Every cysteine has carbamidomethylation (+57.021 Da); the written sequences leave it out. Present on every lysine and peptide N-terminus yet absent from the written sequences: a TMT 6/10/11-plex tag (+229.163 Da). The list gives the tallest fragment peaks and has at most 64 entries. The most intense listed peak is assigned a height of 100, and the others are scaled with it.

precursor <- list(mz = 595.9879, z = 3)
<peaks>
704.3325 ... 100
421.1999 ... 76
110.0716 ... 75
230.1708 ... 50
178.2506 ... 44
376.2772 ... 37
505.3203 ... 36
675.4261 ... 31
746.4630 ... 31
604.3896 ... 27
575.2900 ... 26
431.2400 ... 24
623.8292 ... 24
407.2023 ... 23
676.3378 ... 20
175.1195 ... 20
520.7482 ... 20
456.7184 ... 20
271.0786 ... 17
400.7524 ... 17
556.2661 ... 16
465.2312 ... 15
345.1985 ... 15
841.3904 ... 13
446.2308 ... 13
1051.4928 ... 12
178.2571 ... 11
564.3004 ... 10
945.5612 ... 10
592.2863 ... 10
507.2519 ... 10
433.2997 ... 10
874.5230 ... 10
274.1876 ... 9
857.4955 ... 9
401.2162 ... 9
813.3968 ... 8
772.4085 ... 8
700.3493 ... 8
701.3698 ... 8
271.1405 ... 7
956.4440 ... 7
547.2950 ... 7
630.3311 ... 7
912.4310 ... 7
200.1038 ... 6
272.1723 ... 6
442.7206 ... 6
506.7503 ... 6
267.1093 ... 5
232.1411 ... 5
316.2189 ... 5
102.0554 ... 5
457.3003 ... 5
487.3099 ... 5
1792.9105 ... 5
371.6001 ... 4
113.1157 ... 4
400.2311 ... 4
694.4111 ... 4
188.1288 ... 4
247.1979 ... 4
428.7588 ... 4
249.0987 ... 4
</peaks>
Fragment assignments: 102.0554 (immonium E), 110.0716 (immonium H), 200.1038 (int. AQ), 230.1708 (intact tag), 249.0987 (int. EH-H2O), 267.1093 (int. EH), 271.1405 (int. AQA), 345.1985 (b1), 376.2772 (y1), 421.1999 (b5^2+), 428.7588 (y6-H2O^2+), 456.7184 (b6^2+), 487.3099 (y2-H2O), 505.3203 (y2), 520.7482 (b7^2+), 547.2950 (a3), 556.2661 (b8^2+), 575.2900 (b3), 604.3896 (y3), 675.4261 (y4), 676.3378 (a4), 704.3325 (b4), 746.4630 (y5), 813.3968 (a5), 841.3904 (b5), 857.4955 (y6-NH3), 874.5230 (y6), 912.4310 (b6), 945.5612 (y7)
Possible peptides: {"DTEEHAQAAVEK": 0.99}
PTMs: only the fixed ones; Monoisotopic mass: 1784.9310 Da; Precursor mass error: +6.1 ppm; Share of listed intensity explained: 64%; Bonds covered: 10 of 11; Protein: Aldehyde oxidase and xanthine dehydrogenase molybdopterin binding (Dhaf_3146, B8G1B6); Protein's organism: Desulfitobacterium hafniense; Observed mass: 1784.942 Da; Termini: one end was not made by the enzyme

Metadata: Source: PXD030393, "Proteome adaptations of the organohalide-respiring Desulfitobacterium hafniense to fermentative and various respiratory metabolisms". Sample: Desulfitobacterium hafniense DCB-2. Experimental condition: strain: DCB-2; material: cells; extract: OFF-Gel peptide fraction; fraction: 01. Peptides were generated by digestion with trypsin. Mass spectrometer: Orbitrap Fusion Lumos. Fragmentation method: HCD.